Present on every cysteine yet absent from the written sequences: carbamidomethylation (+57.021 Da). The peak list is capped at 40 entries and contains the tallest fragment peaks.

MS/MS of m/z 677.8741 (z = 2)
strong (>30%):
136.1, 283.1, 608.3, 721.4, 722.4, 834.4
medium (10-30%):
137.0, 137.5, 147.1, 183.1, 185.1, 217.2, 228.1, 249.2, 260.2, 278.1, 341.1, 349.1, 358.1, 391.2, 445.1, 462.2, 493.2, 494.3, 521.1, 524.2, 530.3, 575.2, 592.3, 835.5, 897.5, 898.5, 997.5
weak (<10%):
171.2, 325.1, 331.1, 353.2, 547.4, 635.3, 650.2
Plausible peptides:
#1 [Gln->pyro-Glu]-QVFYLLNYALK | 99%
Formula: C68H99N13O16
Monoisotopic mass: 1353.7333 Da
Mass error: +0.3 ppm
Intensity explained: 60%
Cleavages seen: 8 of 10
Neutral mass: 1353.734 Da
Stretches of unproven order: Q1-F3
Explained peaks:
721.4,y6
136.1,imm. Y
834.4,y7
608.3,y5
722.4,y6 iso1
521.1,b4
358.1,b3
835.5,y7 iso1
494.3,y4
147.1,y1
260.2,y2
997.5,y8
493.2,a4
183.1,a2
341.1,b3-NH3
331.1,y3

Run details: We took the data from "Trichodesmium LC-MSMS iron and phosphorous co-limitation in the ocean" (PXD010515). Material from Trichodesmium erythraeum IMS101 was analysed. Sample conditions: strain: IMS101. Enzyme used for proteolysis: trypsin. Measured on Orbitrap Fusion. Low-resolution MS/MS; allow 0.5 m/z on fragment masses.